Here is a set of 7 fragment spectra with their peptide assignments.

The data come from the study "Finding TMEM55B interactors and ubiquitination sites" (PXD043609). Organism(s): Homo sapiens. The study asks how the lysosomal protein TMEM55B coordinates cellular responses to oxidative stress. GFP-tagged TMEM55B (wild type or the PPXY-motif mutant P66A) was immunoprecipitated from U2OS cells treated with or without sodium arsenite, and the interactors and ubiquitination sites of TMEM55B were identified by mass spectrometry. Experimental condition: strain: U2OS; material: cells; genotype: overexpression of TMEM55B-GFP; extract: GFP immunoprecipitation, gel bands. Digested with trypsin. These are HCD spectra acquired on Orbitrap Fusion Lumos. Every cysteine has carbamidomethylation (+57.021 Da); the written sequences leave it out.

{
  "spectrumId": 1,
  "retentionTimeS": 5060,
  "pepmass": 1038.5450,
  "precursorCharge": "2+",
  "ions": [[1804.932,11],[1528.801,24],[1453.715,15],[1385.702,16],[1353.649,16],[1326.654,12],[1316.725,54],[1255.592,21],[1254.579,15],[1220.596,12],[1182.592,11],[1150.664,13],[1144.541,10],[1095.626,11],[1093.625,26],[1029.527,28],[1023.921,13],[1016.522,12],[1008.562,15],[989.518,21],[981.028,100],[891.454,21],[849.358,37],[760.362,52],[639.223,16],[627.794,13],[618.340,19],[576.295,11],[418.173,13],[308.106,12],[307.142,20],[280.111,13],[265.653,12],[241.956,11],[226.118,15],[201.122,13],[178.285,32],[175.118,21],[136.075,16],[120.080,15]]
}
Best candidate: DRYLPDTLLLEECGLLR
Posterior probability: 0.90
Annotation:
| m/z | ion |
|---|---|
| 981.028 | y16++ |
| 1316.725 | y11 |
| 760.362 | b6 |
| 1029.527 | precursor-H2O++ |
| 1528.801 | y13 |
| 989.518 | y8 |
| 175.118 | y1 |
| 618.340 | y5 |
| 136.075 | Y immonium |
| 418.173 | b3-NH3 |
| 1804.932 | y15 |

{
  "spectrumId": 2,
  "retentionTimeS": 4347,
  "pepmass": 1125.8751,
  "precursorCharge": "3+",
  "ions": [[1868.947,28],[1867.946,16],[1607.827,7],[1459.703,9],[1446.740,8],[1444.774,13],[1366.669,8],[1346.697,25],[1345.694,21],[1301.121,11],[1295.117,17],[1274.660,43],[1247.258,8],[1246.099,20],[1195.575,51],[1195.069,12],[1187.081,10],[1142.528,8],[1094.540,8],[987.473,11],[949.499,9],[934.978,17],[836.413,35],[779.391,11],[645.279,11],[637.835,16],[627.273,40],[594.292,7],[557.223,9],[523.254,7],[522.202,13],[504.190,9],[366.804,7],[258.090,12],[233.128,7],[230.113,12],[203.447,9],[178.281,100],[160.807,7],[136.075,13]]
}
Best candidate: ETTQNALQTPCYTPYYVAPEVLGPEKYDK
Posterior probability: 0.90
Annotation:
| m/z | ion |
|---|---|
| 1274.660 | y11 |
| 627.273 | b6-H2O |
| 836.413 | y7 |
| 1868.947 | y16 13C |
| 1346.697 | y12 13C |
| 1345.694 | y12 |
| 1867.946 | y16 |
| 637.835 | y11++ |
| 1444.774 | y13 |
| 522.202 | internal-TPCY |
| 136.075 | Y immonium |
| 258.090 | internal-PC |
| 1195.069 | y20++ |
| 230.113 | internal-TQ |
| 645.279 | b6 |
| 1301.121 | y22-NH3++ |
| 987.473 | b9 |
| 779.391 | y6 |
| 557.223 | b5-NH3 |
| 949.499 | y8 |
| 523.254 | internal-PYYV |
| 594.292 | internal-PYYVA |
| 1607.827 | y14 |

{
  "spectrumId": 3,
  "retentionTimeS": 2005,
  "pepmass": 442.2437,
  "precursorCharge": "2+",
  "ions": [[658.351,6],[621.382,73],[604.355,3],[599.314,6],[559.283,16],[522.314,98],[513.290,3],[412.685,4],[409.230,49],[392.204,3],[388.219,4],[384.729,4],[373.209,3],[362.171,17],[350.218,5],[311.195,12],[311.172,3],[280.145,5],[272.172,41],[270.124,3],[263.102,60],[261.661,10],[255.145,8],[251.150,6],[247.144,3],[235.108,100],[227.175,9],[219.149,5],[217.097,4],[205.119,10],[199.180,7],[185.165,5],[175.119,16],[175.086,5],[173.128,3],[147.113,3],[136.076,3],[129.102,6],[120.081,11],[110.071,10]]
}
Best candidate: DFVLHPR
Posterior probability: 0.99
Annotation:
| m/z | ion |
|---|---|
| 235.108 | a2 |
| 522.314 | y4 |
| 621.382 | y5 |
| 263.102 | b2 |
| 409.230 | y3 |
| 272.172 | y2 |
| 362.171 | b3 |
| 175.119 | y1 |
| 311.195 | y5++ |
| 120.081 | F immonium |
| 261.661 | y4++ |
| 110.071 | H immonium |
| 255.145 | y2-NH3 |
| 251.150 | internal-LH |
| 219.149 | internal-FV-CO |
| 350.218 | internal-VLH |
| 384.729 | y6++ |
| 392.204 | y3-NH3 |
| 604.355 | y5-NH3 |
| 247.144 | internal-FV |

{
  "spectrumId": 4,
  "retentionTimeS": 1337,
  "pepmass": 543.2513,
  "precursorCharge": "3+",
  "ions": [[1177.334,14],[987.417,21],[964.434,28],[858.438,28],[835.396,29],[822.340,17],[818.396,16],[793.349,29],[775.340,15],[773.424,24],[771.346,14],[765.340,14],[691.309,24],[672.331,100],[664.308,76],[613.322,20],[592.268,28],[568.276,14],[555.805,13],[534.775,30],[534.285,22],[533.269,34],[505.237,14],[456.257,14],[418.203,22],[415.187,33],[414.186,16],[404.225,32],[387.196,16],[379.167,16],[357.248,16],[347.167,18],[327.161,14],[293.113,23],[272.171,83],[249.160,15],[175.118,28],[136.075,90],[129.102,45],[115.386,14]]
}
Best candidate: RVAETDYEMETQR
Posterior probability: 0.99
Annotation:
| m/z | ion |
|---|---|
| 672.331 | b6 |
| 136.075 | Y immonium |
| 664.308 | y5 |
| 533.269 | y4 |
| 404.225 | y3 |
| 835.396 | b7 |
| 793.349 | y6 |
| 964.434 | b8 |
| 175.118 | y1 |
| 293.113 | internal-YE |
| 418.203 | b7++ |
| 387.196 | y3-NH3 |
| 775.340 | y6-H2O |
| 456.257 | b4 |

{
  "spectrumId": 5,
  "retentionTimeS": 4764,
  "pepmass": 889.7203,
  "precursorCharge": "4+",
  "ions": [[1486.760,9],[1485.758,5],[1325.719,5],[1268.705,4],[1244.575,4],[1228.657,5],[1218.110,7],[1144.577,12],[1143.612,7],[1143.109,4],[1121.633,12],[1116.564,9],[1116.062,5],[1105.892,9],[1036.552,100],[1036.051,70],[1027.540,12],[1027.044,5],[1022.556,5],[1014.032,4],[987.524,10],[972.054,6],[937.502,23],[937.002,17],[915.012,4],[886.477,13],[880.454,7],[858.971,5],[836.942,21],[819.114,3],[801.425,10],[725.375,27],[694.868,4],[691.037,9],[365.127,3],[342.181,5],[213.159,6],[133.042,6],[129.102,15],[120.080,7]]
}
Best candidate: LKPPFPADVGVFGCPTTVANVETVAVSPTICRR
Posterior probability: 0.90
Annotation:
| m/z | ion |
|---|---|
| 1036.552 | y19++ 13C |
| 1036.051 | y19++ |
| 937.502 | y17++ 13C |
| 836.942 | y15++ |
| 937.002 | y17++ |
| 886.477 | y16++ |
| 1144.577 | y21++ |
| 1027.540 | y19-NH3++ |
| 1121.633 | b11 |
| 801.425 | y14++ |
| 987.524 | y18++ |
| 691.037 | y19+++ |
| 1116.564 | y20++ 13C |
| 1486.760 | b14 13C |
| 120.080 | F immonium |
| 1218.110 | y22++ |
| 133.042 | C(cam) immonium |
| 1027.044 | y19-H2O++ |
| 1116.062 | y20++ |
| 1485.758 | b14 |
| 1022.556 | b10 |
| 342.181 | internal-PPF |
| 1325.719 | b13 |
| 694.868 | y12++ |
| 1268.705 | b12 |
| 365.127 | internal-FGC |

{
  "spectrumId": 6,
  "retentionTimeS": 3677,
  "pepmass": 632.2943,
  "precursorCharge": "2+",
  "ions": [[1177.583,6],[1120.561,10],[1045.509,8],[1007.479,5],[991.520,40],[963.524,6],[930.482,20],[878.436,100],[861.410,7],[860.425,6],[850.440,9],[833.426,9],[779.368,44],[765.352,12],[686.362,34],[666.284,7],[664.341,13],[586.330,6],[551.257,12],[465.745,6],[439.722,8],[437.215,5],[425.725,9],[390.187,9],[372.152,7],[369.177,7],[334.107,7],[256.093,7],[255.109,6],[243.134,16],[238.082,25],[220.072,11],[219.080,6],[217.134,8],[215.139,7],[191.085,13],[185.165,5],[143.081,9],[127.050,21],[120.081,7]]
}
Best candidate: SMDPFPWQQK
Posterior probability: 0.90
Annotation:
| m/z | ion |
|---|---|
| 686.362 | y5 |
| 930.482 | y7 |
| 191.085 | a2 |
| 833.426 | y6 |
| 1045.509 | y8 |
| 120.081 | F immonium |
| 334.107 | b3 |
| 465.745 | y7++ |
| 219.080 | b2 |

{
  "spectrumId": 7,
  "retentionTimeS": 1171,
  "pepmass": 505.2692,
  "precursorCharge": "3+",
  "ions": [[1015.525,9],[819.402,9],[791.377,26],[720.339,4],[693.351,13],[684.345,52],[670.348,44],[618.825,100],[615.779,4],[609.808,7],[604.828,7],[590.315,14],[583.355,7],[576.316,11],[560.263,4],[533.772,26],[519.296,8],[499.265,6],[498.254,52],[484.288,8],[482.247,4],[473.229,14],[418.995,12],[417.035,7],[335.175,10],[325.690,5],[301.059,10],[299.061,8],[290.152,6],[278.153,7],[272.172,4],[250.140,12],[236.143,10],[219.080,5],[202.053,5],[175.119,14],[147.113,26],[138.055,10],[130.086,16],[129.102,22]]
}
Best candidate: GRREPVGQDALGMK
Posterior probability: 0.99
Annotation:
| m/z | ion |
|---|---|
| 618.825 | b12++ |
| 498.254 | b9++ |
| 684.345 | b13++ |
| 533.772 | b10++ |
| 147.113 | y1 |
| 129.102 | y1-H2O |
| 130.086 | y1-NH3 |
| 590.315 | b11++ |
| 250.140 | b4++ |
| 335.175 | y3 |
| 819.402 | y8 |
| 1015.525 | y10 |
| 519.296 | y5 |
| 278.153 | y2 |
| 290.152 | b5-NH3++ |
| 482.247 | b4-NH3 |